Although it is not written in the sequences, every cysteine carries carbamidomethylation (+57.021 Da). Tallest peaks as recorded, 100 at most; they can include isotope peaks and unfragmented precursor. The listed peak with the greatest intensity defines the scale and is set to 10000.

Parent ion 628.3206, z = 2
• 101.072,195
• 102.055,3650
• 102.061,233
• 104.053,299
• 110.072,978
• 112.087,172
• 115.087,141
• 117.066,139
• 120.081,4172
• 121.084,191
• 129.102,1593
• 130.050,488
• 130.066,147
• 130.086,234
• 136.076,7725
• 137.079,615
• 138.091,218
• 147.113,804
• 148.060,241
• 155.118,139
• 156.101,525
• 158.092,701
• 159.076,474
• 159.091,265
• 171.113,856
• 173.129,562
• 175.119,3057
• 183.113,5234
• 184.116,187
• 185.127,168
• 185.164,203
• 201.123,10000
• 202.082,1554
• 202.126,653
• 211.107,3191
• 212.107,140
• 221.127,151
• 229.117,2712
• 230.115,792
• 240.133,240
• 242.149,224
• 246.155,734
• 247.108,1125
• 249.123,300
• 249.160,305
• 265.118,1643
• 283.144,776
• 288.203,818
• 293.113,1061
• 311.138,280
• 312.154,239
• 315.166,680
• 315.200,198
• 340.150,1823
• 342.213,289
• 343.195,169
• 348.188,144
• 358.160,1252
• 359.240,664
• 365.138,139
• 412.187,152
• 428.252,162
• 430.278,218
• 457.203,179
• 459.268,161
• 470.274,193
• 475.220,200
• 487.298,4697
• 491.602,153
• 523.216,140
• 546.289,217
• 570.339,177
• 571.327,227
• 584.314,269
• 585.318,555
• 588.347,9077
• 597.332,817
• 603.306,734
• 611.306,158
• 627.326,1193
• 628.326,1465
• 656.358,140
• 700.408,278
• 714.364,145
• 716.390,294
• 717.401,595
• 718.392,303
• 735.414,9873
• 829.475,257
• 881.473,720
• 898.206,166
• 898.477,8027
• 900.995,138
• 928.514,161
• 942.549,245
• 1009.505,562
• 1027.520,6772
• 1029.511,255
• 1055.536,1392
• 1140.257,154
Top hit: EVEYFTGALAR
Conf.: near certain
Elemental formula: C57H86N14O18
Share of listed intensity explained: 74%
Backbone bonds with an ion: 9 of 10
Organism: Homo sapiens
Order not fixed by the main ion series: E1-V2
Peak annotations: 201.123 a2, 735.414 y7, 588.347 y6, 898.477 y8, 136.076 Imm-Y, 1027.520 y9, 487.298 y5, 120.081 Imm-F, 102.055 a1, 211.107 b2-H2O, 175.119 y1, 229.117 b2, 340.150 b3-H2O, 265.118 EY-CO internal, 358.160 b3, 293.113 EY internal, 230.115 TGA internal, 283.144 YF-CO internal, 246.155 y2, 158.092 y1-NH3, 359.240 y3, 202.126 a2 iso1, 137.079 Imm-Y iso1, 717.401 y7-H2O, 1009.505 y9-H2O, 159.076 TG internal, 718.392 y7-NH3, 249.123 FT internal, 342.213 y3-NH3, 311.138 YF internal, 242.149 GAL internal, 430.278 y4, 470.274 y5-NH3, 121.084 Imm-F iso1, 570.339 y6-H2O, 112.087 Imm-R-NH3, 343.195 TGAL internal, 185.127 AL internal, 412.187 YFT internal, 221.127 FT-CO internal

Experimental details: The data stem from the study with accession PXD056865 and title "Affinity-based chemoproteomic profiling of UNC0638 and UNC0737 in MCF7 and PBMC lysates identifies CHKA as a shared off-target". Source organism: Homo sapiens. The sample: strain: MCF7; material: whole cell lysate; extract: affinity pull-down on immobilised UNC0965 (biotinylated UNC0638). The proteins were cleaved with trypsin. What were the spectra measured on? Q Exactive. Fragment peaks have been charge-reduced to 1+ wherever their charge could be determined.